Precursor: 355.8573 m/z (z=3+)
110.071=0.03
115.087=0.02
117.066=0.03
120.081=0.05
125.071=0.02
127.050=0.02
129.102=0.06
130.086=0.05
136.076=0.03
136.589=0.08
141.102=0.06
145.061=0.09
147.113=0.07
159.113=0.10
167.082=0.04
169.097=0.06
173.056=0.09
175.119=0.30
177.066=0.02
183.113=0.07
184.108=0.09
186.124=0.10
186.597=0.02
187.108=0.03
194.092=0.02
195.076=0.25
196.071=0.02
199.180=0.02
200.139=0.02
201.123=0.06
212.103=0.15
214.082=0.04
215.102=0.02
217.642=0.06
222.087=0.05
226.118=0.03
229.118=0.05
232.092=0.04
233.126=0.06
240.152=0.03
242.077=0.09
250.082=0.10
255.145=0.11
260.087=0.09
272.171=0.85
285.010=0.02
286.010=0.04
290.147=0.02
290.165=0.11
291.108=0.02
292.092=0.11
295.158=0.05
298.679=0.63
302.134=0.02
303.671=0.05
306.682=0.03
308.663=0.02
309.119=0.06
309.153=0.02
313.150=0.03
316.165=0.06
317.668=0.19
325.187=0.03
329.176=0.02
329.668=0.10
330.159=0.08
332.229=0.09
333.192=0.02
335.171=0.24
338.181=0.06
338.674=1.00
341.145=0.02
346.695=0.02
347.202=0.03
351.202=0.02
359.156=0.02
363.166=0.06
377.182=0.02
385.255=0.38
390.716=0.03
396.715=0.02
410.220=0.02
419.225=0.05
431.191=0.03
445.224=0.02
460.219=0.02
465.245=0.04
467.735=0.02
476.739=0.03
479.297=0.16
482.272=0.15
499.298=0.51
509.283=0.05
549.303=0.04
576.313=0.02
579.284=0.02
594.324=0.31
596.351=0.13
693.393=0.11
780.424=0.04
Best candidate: LDGSVDFK(+57.02)K
How sure: weak
Precursor neutral mass: 1064.550 Da
Peak identities: imm. F 120.081, y1-H2O 129.102, y1-NH3 130.086, y1 147.113, a2 201.123, b2 229.118, y3++ 240.152, y2 332.229, y5++ 347.202, y6++ 390.716, y7-H2O++ 410.220, y7++ 419.225, y8-H2O++ 467.735, y8++ 476.739, y3 479.297, y4-H2O 576.313, y4 594.324, y5 693.393, y6 780.424

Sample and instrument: The study covers Homo sapiens and Mycobacterium tuberculosis H37Rv. Sample details: material: exhaled breath condensate; extract: total protein, trypsin digest. Proteolytic enzyme: trypsin. The instrument was Q Exactive HF-X.